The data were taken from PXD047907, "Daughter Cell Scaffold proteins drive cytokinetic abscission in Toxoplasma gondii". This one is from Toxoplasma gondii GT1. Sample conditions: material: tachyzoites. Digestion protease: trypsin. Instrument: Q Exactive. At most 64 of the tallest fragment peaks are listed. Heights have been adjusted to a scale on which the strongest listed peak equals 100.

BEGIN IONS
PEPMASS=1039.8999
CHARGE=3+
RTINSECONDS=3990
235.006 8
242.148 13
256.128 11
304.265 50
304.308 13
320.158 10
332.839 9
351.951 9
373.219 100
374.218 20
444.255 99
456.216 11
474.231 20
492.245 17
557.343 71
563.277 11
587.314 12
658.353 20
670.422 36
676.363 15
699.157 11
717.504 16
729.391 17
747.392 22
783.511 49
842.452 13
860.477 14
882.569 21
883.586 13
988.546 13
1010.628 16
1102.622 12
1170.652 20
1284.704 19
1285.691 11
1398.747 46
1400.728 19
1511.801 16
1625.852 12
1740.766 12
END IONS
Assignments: 373.219 is y3 +PTR, 444.255 is y4 +A, 557.343 is y5 +L, 670.422 is y6 +I, 783.511 is y7 +L, 882.569 is y8 +V, 1010.628 is y9 +Q, 1170.652 is y10 +C[Carbamidomethyl], 1284.704 is y11 +N, 1398.747 is y12 +N, 1625.852 is y14 +NI, 492.245 is b5, 676.363 is b7 +IA, 747.392 is b8 +A, 860.477 is b9 +L, 988.546 is b10 +Q, 256.128 is b3-H2O, 474.231 is b5-H2O, 587.314 is b6-H2O, 658.353 is b7-H2O, 729.391 is b8-H2O, 242.148 is internal LQ, 320.158 is internal ATF, 456.216 is internal NINN
Potential peptides:
1) TATFAIAALQLIDYNINNC[Carbamidomethyl]QVLILAPTR (prob. 99%)
Molecular formula: C140H229N37O41S; Calculated monoisotopic mass: 3116.6692 Da; Error: +2.8 ppm; Intensity explained: 74%; Cleavages seen: 16 of 27; Source protein: RNA helicase (TGGT1_250770, A0A125YLG0); Order not fixed by the main ion series: T1-A5, I6-A7, L11-Y14, N15-I16, P26-R28